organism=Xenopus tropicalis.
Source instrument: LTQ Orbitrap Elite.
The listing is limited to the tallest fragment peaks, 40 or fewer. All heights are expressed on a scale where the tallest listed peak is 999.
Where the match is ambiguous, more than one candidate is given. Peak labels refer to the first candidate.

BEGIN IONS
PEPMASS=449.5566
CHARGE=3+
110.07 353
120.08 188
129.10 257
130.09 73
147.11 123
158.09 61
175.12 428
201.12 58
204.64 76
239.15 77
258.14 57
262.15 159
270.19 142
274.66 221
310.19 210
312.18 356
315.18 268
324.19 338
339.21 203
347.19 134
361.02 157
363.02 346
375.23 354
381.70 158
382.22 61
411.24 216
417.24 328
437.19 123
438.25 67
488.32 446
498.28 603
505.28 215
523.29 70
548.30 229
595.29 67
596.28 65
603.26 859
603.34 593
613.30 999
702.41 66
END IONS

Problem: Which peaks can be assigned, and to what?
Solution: 175.12 [y1 +R] | 312.18 [y2 +H] | 411.24 [y3 +V] | 498.28 [y4 +S] | 613.30 [y5 +D] | 270.19 [b2 +LR] | 437.19 [b3 +S[Phospho]] | 158.09 [y1-NH3] | 595.29 [y5-H2O] | 596.28 [y5-NH3] | 339.21 [b3-H3PO4] | 523.29 [b5-H3PO4] | 603.26 [b5-H2O] | 262.15 [b5-H3PO4²⁺] | 201.12 [internal SI] | 110.07 [imm(H)]

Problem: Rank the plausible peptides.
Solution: LRS[Phospho]PSIDSVHR
How sure: near certain, 98%
Other possibilities: none

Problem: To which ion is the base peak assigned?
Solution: m/z: 613.30 | Ion: y5 | Description: the last 5 residues (DSVHR), charge 1+

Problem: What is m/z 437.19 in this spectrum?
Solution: The peak at m/z 437.19 belongs to b3, i.e. the first 3 residues (LRS), charge 1+.

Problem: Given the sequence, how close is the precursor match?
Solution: theoretical_mz=449.5574; error=-1.8 ppm.